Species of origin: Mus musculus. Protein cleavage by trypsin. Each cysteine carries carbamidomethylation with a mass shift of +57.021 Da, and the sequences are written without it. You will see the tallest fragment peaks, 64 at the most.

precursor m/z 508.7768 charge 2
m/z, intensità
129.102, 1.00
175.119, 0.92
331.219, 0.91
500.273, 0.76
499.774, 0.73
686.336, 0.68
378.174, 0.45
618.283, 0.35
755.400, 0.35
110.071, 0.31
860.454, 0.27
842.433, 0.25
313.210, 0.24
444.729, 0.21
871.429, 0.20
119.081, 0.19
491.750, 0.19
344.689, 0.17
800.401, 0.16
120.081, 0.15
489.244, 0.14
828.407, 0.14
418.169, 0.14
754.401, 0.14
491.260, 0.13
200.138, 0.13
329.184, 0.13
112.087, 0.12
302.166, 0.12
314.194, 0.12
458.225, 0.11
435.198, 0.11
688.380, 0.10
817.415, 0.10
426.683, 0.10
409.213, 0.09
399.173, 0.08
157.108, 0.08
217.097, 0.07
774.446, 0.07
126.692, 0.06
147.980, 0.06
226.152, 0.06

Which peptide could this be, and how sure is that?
{"KAEELDRR": "almost certain"}

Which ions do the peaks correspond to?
{"112.087": "imm. R-NH3", "157.108": "y1-H2O", "175.119": "y1", "200.138": "b2", "313.210": "y2-H2O", "314.194": "y2-NH3", "329.184": "b3", "331.219": "y2", "344.689": "y5++", "409.213": "y6++", "444.729": "y7++", "458.225": "b4", "499.774": "precursor-H2O++", "500.273": "precursor-H2O++ iso1", "686.336": "b6", "688.380": "y5", "817.415": "y6", "842.433": "b7", "871.429": "y7-NH3"}

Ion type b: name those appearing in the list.
b2, b3, b4, b6 and b7.